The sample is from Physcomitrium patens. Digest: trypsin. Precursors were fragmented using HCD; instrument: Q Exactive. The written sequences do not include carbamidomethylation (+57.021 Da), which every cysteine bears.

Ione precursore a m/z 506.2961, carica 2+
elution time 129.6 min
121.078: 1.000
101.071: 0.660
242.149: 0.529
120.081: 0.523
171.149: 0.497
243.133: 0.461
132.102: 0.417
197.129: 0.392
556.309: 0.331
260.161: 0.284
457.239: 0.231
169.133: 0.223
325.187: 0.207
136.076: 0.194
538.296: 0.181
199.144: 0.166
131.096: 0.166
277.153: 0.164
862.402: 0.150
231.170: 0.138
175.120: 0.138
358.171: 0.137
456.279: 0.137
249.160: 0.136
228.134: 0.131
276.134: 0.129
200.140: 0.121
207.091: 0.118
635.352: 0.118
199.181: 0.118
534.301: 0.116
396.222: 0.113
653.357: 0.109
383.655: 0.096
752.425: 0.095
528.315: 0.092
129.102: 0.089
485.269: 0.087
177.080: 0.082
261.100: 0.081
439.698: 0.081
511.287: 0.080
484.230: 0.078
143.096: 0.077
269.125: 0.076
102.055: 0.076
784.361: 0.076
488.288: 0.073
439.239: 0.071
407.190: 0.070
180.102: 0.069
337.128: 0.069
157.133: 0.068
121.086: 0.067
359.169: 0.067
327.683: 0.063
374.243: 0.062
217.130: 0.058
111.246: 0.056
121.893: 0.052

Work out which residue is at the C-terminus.
Leucine or isoleucine, L/I.

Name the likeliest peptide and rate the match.
VVGTQAPVQL (firm)

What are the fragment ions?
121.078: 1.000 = n/a
101.071: 0.660 = Q immonium
242.149: 0.529 = y2-H2O
120.081: 0.523 = n/a
171.149: 0.497 = a2
243.133: 0.461 = y2-NH3
132.102: 0.417 = y1
197.129: 0.392 = n/a
556.309: 0.331 = b6
260.161: 0.284 = y2
457.239: 0.231 = n/a
169.133: 0.223 = n/a
325.187: 0.207 = int. PVQ
136.076: 0.194 = n/a
538.296: 0.181 = b6-H2O
199.144: 0.166 = b2
131.096: 0.166 = n/a
277.153: 0.164 = n/a
862.402: 0.150 = n/a
231.170: 0.138 = n/a
175.120: 0.138 = n/a
358.171: 0.137 = int. GTQA
456.279: 0.137 = y4
249.160: 0.136 = n/a
228.134: 0.131 = n/a
276.134: 0.129 = n/a
200.140: 0.121 = n/a
207.091: 0.118 = n/a
635.352: 0.118 = b7-H2O
199.181: 0.118 = n/a
534.301: 0.116 = n/a
396.222: 0.113 = int. QAPV
653.357: 0.109 = b7
383.655: 0.096 = n/a
752.425: 0.095 = b8
528.315: 0.092 = a6
129.102: 0.089 = n/a
485.269: 0.087 = b5
177.080: 0.082 = n/a
261.100: 0.081 = n/a
439.698: 0.081 = n/a
511.287: 0.080 = n/a
484.230: 0.078 = n/a
143.096: 0.077 = n/a
269.125: 0.076 = n/a
102.055: 0.076 = n/a
784.361: 0.076 = n/a
488.288: 0.073 = n/a
439.239: 0.071 = n/a
407.190: 0.070 = n/a
180.102: 0.069 = n/a
337.128: 0.069 = n/a
157.133: 0.068 = n/a
121.086: 0.067 = n/a
359.169: 0.067 = n/a
327.683: 0.063 = n/a
374.243: 0.062 = n/a
217.130: 0.058 = n/a
111.246: 0.056 = n/a
121.893: 0.052 = n/a

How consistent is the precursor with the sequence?
Using the theoretical m/z of 506.2953, one obtains an error of +1.6 ppm.

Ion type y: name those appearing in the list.
y1, y2 and y4.

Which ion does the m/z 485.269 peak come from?
That's b5 at m/z 485.269, in other words the first 5 residues (VVGTQ), charge 1+.

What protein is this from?
NAD-dependent epimerase/dehydratase domain-containing protein (LOC112294838, A9SNN0), residues 359 to 368; it is shared, with other genes numbering 2.